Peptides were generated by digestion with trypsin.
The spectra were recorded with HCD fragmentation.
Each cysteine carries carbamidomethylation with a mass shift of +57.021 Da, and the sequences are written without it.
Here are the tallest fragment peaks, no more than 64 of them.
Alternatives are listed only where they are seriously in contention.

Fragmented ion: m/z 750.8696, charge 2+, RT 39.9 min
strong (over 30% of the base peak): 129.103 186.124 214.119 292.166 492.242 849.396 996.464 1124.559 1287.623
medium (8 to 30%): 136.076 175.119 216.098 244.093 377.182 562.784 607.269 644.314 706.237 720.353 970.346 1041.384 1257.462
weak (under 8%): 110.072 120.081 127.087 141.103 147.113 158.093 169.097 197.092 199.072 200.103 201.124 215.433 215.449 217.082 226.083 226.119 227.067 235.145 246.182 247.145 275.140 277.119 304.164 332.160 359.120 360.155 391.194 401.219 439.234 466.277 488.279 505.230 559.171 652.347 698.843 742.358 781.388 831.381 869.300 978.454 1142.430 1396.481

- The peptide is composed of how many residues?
  The peptide is 12 residues long.

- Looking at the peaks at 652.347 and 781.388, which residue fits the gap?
  The two peaks differ by 129.041; this matches glutamate (E), residue mass 129.043.

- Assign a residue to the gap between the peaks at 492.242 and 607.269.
  Peak-to-peak difference 115.027; matches aspartate (D), residue mass 115.027.

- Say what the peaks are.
  120.081 = imm F, 136.076 = imm Y, 158.093 = y1-NH3, 175.119 = y1, 186.124 = a2, 197.092 = b2-NH3, 199.072 = internal DT-H2O, 214.119 = b2, 217.082 = internal DT, 277.119 = internal FE, 292.166 = internal YK, 304.164 = y2, 360.155 = b3-NH3, 377.182 = b3, 391.194 = y3, 439.234 = internal YKF, 492.242 = y4, 505.230 = internal FELD, 562.784 = y9 2+, 607.269 = y5, 644.314 = y10 2+, 652.347 = b5, 720.353 = y6, 742.358 = parent-NH3 2+, 781.388 = b6, 831.381 = y7-H2O, 849.396 = y7, 978.454 = y8-H2O, 996.464 = y8, 1124.559 = y9, 1287.623 = y10

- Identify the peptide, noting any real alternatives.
  NVYKFELDTSER - 99%

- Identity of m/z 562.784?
  For m/z 562.784, the assignment is y9 2+: the last 9 residues (KFELDTSER), charge 2+.

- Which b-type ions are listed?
  b2, b3, b5 and b6.

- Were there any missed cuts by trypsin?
  1 in total, after K4.